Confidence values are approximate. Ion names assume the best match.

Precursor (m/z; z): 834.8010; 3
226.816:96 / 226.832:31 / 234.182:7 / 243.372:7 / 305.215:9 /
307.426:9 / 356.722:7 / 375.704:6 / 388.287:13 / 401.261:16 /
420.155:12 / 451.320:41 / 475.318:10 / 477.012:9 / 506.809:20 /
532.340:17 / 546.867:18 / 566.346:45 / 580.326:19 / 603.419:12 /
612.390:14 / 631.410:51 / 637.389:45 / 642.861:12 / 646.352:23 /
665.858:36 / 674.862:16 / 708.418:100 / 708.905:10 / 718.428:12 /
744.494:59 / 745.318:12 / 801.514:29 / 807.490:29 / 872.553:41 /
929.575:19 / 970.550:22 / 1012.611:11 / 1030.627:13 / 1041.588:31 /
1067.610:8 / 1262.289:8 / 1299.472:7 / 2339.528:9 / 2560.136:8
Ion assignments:
451.32: y1
566.35: y2
637.39: y3
708.42: y4
807.49: y5
970.55: y6
1041.59: y7
475.32: b2
532.34: b3
631.41: b4
744.49: b5
801.51: b6
872.55: b7
929.58: b8
1030.63: b9
1012.61: b9-H2O
305.22: cleaved tag
Leading candidate: (tmtpro)-GLGVLGAGTM(ox)GGGIAYVAADK(tmtpro) (prob. 0.99)
Monoisotopic mass: 2501.3809 Da
Mass error: +0.1 ppm
Intensity explained: 56%
Protein match: enoyl-CoA hydratase (Bd1836, Q6MM12)
Residues: 320-340
Precursor neutral mass: 2501.381 Da
Order taken from the database: G1-L2, M10-I14

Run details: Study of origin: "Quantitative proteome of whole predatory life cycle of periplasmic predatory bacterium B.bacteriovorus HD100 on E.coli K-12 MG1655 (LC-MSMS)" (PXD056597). The specimen is from Bdellovibrio bacteriovorus HD100. Proteins were subjected to digestion with trypsin. Run on Orbitrap Fusion Lumos.